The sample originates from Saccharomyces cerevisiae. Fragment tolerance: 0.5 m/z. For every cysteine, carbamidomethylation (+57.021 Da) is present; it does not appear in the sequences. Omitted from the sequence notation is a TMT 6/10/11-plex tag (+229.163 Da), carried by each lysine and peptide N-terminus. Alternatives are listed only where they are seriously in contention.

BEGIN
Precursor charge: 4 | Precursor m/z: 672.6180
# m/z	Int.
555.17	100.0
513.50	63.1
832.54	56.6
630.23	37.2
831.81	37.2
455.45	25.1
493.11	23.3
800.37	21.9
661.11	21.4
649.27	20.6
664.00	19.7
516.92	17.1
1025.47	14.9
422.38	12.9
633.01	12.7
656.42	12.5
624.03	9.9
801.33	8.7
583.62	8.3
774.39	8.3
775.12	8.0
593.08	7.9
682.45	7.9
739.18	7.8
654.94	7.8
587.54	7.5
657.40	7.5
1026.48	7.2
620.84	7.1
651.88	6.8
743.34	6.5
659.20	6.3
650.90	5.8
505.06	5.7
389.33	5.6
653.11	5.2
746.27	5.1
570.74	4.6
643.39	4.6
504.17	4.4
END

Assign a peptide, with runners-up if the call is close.
1. AKIPCHVVLADPQGSGFYNR [0.99]

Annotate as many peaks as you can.
555.17: b11 3+ | 513.50: y9 2+ | 630.23: b13 3+ or a2 | 831.81: b11 2+ | 800.37: y7 | 649.27: b14 3+ | 516.92: b10 3+ | 1025.47: y9 | 633.01: b7 2+ | 656.42: y5 | 801.33: y7 iso1 | 583.62: b6 2+ | 774.39: b10 2+ | 682.45: b8 2+ | 739.18: b9 2+ | 1026.48: y9 iso1 | 743.34: y6 | 570.74: y10 2+

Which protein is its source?
Putative mitochondrial cysteine synthase (MCY1, P53206), residues 246 to 265.

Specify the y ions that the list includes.
y5, y6, y7, y9 and y10.

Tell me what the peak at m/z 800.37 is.
The ion observed at m/z 800.37 is y7. It represents the last 7 residues (GSGFYNR), charge 1+.

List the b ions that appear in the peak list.
b6, b7, b8, b9, b10, b11 and b14.